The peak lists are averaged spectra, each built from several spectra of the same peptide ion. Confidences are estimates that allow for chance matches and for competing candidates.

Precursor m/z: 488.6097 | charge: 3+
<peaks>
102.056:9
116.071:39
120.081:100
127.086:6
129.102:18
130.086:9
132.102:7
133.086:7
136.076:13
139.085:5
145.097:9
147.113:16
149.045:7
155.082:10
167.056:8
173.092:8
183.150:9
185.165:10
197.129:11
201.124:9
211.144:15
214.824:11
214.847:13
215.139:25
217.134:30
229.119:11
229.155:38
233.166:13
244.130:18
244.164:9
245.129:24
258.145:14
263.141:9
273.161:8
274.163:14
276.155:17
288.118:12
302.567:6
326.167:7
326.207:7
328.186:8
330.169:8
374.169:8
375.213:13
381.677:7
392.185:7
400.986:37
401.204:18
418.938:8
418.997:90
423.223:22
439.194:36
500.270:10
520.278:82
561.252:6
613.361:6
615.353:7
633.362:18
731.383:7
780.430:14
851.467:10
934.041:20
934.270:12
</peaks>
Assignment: ATDLVLAFLPFEK
How sure: very strong
PTMs: none | Calculated mass: 1462.8072 Da | Matched intensity: 41% | Bond coverage: 11 of 12 | From protein: Lipid-A-disaccharide synthase (lpxB, P10441) | Protein's organism: Escherichia coli
Matched peaks:
m/z 120.081: imm(F)
m/z 520.278: y4
m/z 423.223: y3
m/z 401.204: b4
m/z 129.102: y1-H2O
m/z 633.362: y5
m/z 276.155: y2
m/z 147.113: y1
m/z 258.145: y2-H2O
m/z 780.430: y6
m/z 288.118: b3
m/z 500.270: b5
m/z 851.467: y7
m/z 155.082: b2-H2O
m/z 130.086: y1-NH3
m/z 102.056: imm(E)
m/z 145.097: a2
m/z 328.186: internal DLV
m/z 374.169: internal PFE
m/z 330.169: internal TDL
m/z 173.092: b2
m/z 615.353: y5-H2O
m/z 613.361: b6

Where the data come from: The material is from Escherichia coli. Dissociation method: HCD.